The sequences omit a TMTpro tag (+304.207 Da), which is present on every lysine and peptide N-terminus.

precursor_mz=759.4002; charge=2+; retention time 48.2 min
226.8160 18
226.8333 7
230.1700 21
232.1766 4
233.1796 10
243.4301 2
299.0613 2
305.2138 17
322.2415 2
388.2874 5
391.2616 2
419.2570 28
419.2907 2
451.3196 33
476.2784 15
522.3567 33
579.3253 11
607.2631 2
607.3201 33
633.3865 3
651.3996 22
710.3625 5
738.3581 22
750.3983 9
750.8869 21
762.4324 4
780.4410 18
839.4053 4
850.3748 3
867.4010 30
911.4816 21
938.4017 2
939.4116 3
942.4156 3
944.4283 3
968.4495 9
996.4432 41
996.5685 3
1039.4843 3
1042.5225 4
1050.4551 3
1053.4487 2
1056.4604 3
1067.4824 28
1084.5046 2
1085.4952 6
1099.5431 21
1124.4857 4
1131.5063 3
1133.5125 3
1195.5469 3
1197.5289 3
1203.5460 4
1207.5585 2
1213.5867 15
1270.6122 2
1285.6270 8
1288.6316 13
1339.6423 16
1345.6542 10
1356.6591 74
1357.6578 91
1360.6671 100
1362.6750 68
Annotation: y1 +K = 451.3196, y2 +A = 522.3567, y3 +E = 651.3996, y4 +E = 780.4410, y5 +M = 911.4816, y6 +M = 1042.5225, y7 +G = 1099.5431, b1 +N = 419.2570, b2 +G = 476.2784, b3 +M = 607.3201, b4 +M = 738.3581, b5 +E = 867.4010, b6 +E = 996.4432, b7 +A = 1067.4824, y3-H2O = 633.3865, y4-H2O = 762.4324, b5-NH3 = 850.3748, b7-NH3 = 1050.4551, a1 = 391.2616, a3 = 579.3253, a4 = 710.3625, a5 = 839.4053, a6 = 968.4495, a7 = 1039.4843, precursor-H2O^2 = 750.3983, precursor-NH3^2 = 750.8869, whole tag = 305.2138
Possible sequences:
#1 NGMMEEAK: 99%
Modifications: only the fixed ones; Formula: C51[13C]14H110N12[15N]4O20S2; Precursor error: -1.1 ppm; Bonds covered: 7 of 7; From protein: Protein translocase subunit SecD (secD, Q6MKZ2); Residues: 361-368; Organism: Bdellovibrio bacteriovorus; Observed mass: 1516.786 Da; Stretches of unproven order: none

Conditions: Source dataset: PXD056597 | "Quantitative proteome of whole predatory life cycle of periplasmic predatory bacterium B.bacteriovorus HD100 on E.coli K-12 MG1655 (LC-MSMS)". The sample is from Bdellovibrio bacteriovorus HD100. Experimental condition: strain: HD100 and K-12 MG1655; material: cell pellet; genotype: wild type; medium: Ca/HEPES buffer. Protease used: trypsin. These spectra were measured on Orbitrap Fusion Lumos.